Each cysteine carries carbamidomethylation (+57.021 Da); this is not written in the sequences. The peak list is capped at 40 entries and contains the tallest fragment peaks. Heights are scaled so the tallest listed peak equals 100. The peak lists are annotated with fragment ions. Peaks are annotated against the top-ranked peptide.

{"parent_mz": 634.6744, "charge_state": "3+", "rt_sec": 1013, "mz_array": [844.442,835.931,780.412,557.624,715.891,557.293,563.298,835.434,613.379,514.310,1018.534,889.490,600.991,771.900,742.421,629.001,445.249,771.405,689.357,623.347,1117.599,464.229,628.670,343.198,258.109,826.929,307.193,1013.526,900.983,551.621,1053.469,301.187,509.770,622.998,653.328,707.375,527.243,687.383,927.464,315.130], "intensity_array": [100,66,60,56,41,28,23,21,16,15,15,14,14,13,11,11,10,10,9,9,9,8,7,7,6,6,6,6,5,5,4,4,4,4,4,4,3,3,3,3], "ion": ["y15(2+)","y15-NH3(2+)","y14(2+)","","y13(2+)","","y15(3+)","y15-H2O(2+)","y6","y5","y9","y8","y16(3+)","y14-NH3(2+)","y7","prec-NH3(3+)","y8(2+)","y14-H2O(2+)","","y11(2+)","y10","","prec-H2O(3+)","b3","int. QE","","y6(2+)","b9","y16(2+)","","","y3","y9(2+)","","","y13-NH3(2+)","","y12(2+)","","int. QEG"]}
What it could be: {"TLQEGQKVEFEVGRGPK": "99%"}
Formula: C83H136N24O27
Theoretical neutral mass: 1901.0007 Da
Error: +0.4 ppm
Explained intensity: 80%
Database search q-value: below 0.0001
From protein: Cold-shock protein CspC (cspC, Q1DEI3)
Protein positions: 41-57
Neutral mass: 1901.001 Da

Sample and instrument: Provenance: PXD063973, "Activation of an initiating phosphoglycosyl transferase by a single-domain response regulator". Source organism: Myxococcus xanthus DK 1622. Sample conditions: strain: DK1622 background; material: cells. Protein cleavage by trypsin. Recorded with HCD fragmentation (instrument: Orbitrap Exploris 480).